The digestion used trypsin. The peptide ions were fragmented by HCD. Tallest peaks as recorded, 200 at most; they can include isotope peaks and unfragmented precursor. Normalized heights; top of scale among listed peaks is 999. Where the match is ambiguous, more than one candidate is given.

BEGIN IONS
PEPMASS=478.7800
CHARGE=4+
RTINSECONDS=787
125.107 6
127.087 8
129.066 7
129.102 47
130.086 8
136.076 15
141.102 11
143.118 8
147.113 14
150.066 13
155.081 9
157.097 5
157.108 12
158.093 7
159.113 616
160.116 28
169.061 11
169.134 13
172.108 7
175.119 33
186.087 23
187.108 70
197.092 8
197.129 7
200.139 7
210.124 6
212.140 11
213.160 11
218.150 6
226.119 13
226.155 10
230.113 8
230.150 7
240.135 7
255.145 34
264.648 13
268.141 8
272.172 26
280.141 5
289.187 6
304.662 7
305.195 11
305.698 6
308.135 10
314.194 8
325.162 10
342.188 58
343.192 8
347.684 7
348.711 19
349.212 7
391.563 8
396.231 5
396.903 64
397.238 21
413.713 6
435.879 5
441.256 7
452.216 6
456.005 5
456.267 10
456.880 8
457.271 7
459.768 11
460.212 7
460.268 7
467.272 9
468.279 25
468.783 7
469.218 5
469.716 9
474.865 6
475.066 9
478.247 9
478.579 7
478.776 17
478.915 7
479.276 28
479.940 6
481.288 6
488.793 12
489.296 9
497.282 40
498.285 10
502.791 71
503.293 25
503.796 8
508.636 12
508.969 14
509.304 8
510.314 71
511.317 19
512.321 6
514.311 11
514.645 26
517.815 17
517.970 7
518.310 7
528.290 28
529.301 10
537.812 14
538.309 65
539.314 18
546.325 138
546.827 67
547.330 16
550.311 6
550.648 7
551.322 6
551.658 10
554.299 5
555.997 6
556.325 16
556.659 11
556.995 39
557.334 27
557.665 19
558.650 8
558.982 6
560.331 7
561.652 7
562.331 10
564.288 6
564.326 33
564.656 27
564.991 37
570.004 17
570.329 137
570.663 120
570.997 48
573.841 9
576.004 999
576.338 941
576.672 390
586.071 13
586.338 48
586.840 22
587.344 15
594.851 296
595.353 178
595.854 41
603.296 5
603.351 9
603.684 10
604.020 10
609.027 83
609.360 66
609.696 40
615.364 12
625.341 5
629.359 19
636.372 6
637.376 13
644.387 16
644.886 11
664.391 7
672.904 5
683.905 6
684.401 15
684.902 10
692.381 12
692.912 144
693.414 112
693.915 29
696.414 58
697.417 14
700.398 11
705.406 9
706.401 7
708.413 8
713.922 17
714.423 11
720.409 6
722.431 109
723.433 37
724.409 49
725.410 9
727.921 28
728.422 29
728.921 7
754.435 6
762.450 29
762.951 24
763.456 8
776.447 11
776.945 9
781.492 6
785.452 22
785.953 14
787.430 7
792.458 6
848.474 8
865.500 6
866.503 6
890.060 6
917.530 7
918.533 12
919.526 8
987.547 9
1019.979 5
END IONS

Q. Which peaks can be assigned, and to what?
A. 175.119 y1 +R | 272.172 y2 +P | 497.282 y4 +PQ | 722.431 y6 +PK | 468.279 y8^2+ +GR | 517.815 y9^2+ +V | 546.325 y10^2+ +G | 594.851 y11^2+ +P | 396.903 y11^3+ | 644.387 y12^2+ +V | 692.912 y13^2+ +P | 514.311 y14^3+ +R | 556.995 y15^3+ +Q | 576.004 y16^3+ +G | 609.027 y17^3+ +V | 187.108 b2 +SV | 528.290 b5 +GQR | 264.648 b5^2+ | 625.341 b6 +P | 724.409 b7 +V | 708.413 b14^2+ | 157.108 y1-18 | 158.093 y1-17 | 255.145 y2-17 | 479.276 y4-18 | 705.406 y6-17 | 918.533 y8-17 | 459.768 y8-17^2+ | 537.812 y10-17^2+ | 586.338 y11-17^2+ | 684.401 y13-17^2+ | 762.450 y14-17^2+ | 226.119 b3-18 | 304.662 b6-17^2+ | 706.401 b7-18 | 159.113 a2 | 696.414 a7 | 127.087 internal-PG-28 | 129.102 internal-VG-28 | 155.081 internal-PG | 157.097 internal-VG | 169.134 internal-PV-28 | 186.087 internal-GQ | 197.129 internal-PV | 226.155 internal-PK | 342.188 internal-GQR | 441.256 internal-VGQR | 467.272 internal-PGVGR | 481.288 internal-QRPV | 564.326 internal-PGVGRP | 160.116 a2 isotope | 343.192 internal-GQR isotope | 397.238 y11^3+ isotope | 460.268 y8-17^2+ isotope | 468.783 y8^2+ isotope | 498.285 y4 isotope | 546.827 y10^2+ isotope | 547.330 y10^2+ 2nd isotope | 557.334 y15^3+ isotope | 557.665 y15^3+ 2nd isotope | 576.338 y16^3+ isotope | 576.672 y16^3+ 2nd isotope | 586.840 y11-17^2+ isotope | 587.344 y11-17^2+ 2nd isotope | 595.353 y11^2+ isotope | 595.854 y11^2+ 2nd isotope | 609.360 y17^3+ isotope | 609.696 y17^3+ 2nd isotope | 644.886 y12^2+ isotope | 684.902 y13-17^2+ isotope | 693.414 y13^2+ isotope | 693.915 y13^2+ 2nd isotope | 697.417 a7 isotope | 723.433 y6 isotope | 725.410 b7 isotope | 762.951 y14-17^2+ isotope | 763.456 y14-17^2+ 2nd isotope

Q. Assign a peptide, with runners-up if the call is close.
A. {"SVGQRPVPGVGRPKPQPR": "99%"}

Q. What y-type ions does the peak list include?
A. y1, y2, y4, y6, y8, y9, y10, y11, y12, y13, y14, y15, y16 and y17.